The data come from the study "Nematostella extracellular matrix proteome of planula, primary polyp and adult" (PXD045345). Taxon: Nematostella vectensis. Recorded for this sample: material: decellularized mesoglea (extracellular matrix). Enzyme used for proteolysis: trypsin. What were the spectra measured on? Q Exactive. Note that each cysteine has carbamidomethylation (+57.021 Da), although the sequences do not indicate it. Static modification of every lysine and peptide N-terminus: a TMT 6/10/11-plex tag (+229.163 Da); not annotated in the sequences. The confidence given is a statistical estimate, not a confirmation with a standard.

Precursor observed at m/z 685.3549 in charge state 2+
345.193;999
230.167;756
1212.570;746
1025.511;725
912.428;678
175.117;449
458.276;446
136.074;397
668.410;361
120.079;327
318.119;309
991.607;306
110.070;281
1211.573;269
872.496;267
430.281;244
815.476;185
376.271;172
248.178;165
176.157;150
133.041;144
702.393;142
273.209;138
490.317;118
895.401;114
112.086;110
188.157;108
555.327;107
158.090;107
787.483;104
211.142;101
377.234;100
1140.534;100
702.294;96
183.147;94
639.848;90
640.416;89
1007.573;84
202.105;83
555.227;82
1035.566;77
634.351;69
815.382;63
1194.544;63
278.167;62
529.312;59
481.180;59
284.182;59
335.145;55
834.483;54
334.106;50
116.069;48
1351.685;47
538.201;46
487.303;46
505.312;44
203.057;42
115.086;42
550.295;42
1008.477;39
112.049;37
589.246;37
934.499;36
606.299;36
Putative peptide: DLPLFGYCR
Reliability: very strong
Chemical formula: C60[13C]4H97N14[15N]O16S
Share of listed intensity explained: 66%
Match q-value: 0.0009
Protein: ShKT domain-containing protein (NEMVEDRAFT_v1g198760, A7RLA1)
Location: 291-299
Annotation: 175.117 is y1, 335.145 is y2, 555.227 is y4, 702.294 is y5, 815.382 is y6, 912.428 is y7, 1025.511 is y8, 345.193 is b1, 458.276 is b2, 555.327 is b3, 668.410 is b4, 815.476 is b5, 872.496 is b6, 1035.566 is b7, 158.090 is y1-NH3, 318.119 is y2-NH3, 481.180 is y3-NH3, 538.201 is y4-NH3, 895.401 is y7-NH3, 1008.477 is y8-NH3, 430.281 is a2, 640.416 is a4, 787.483 is a5, 183.147 is int(LP-CO), 211.142 is int(LP), 112.086 is imm. R-NH3, 120.079 is imm. F, 133.041 is imm. C(cam), 136.074 is imm. Y, 230.167 is whole tag